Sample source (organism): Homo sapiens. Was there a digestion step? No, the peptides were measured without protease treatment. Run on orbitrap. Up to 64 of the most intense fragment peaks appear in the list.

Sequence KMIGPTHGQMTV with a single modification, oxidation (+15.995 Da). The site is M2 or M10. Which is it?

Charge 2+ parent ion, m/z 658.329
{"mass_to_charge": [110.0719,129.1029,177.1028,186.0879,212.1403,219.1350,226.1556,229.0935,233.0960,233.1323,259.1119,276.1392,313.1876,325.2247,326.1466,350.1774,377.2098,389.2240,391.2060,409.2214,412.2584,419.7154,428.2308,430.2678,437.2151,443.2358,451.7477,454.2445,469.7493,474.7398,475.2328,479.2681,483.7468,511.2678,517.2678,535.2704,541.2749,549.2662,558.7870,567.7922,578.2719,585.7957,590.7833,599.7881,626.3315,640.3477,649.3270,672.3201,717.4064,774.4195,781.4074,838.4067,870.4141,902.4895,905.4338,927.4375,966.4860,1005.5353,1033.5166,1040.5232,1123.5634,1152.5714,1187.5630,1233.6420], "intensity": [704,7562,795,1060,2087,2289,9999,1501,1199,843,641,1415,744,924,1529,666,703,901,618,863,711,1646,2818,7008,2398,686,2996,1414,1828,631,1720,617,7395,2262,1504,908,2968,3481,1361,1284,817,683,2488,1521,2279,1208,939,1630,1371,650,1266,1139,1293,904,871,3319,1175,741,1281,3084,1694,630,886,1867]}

Judged by b9++ at 483.7468, y9 at 927.4375 and y10 at 1040.5232, the fit is to M2 and not to M10. Answer: M2 (KM[Oxidation]IGPTHGQMTV).

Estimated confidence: 99%
Fragment matches: 110.0719 = imm H | 212.1403 = b2-CH4SO | 219.1350 = y2 | 259.1119 = b2-NH3 | 276.1392 = b2 | 325.2247 = b3-CH4SO | 350.1774 = y3 | 389.2240 = b3 | 391.2060 = b7++ | 419.7154 = b8++ | 428.2308 = b4-H2O | 474.7398 = b9-H2O++ | 475.2328 = b9-NH3++ | 483.7468 = b9++ | 549.2662 = b10++ | 590.7833 = b11-H2O++ | 599.7881 = b11++ | 626.3315 = b6-H2O | 649.3270 = parent-H2O++ | 672.3201 = y6 | 717.4064 = b7-CH4SO | 781.4074 = b7 | 870.4141 = y8 | 902.4895 = b9-CH4SO | 927.4375 = y9 | 966.4860 = b9 | 1040.5232 = y10 | 1123.5634 = y11-CH4SO | 1187.5630 = y11